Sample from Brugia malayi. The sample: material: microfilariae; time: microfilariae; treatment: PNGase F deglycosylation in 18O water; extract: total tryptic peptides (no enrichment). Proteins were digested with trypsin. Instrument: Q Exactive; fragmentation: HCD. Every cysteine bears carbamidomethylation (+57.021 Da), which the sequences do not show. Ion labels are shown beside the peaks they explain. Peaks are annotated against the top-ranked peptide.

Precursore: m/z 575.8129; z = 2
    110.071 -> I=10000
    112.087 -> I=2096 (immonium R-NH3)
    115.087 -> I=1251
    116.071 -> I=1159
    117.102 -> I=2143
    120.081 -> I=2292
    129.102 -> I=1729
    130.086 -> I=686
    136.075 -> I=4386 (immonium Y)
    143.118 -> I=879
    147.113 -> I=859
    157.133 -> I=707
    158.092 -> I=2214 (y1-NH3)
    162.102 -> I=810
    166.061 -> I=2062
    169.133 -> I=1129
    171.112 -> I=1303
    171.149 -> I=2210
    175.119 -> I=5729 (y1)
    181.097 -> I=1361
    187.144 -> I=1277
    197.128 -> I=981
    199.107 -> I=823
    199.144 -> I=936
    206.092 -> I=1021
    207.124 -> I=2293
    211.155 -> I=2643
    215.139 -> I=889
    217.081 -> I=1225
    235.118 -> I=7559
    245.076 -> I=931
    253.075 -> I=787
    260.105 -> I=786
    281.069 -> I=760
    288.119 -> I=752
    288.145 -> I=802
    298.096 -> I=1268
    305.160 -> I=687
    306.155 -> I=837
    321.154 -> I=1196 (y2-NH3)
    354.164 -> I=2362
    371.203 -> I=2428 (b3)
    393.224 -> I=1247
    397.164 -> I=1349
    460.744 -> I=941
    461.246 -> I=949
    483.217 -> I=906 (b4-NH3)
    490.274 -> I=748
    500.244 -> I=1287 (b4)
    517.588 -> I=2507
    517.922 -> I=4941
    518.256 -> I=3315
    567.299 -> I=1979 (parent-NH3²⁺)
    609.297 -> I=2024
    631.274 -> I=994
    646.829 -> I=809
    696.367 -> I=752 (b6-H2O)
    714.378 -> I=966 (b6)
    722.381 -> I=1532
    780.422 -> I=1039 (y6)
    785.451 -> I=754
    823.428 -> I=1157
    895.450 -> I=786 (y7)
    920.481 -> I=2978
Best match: RVDELTVYR
Estimated confidence: almost certain, 99%
Close rivals: none
Modifications: none | Elemental formula: C50H83N15O16 | Matched intensity: 23% | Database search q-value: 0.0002 | Neutral mass: 1149.611 Da | Residues whose order the peaks leave open: R1-V2, L5-T6, V7-Y8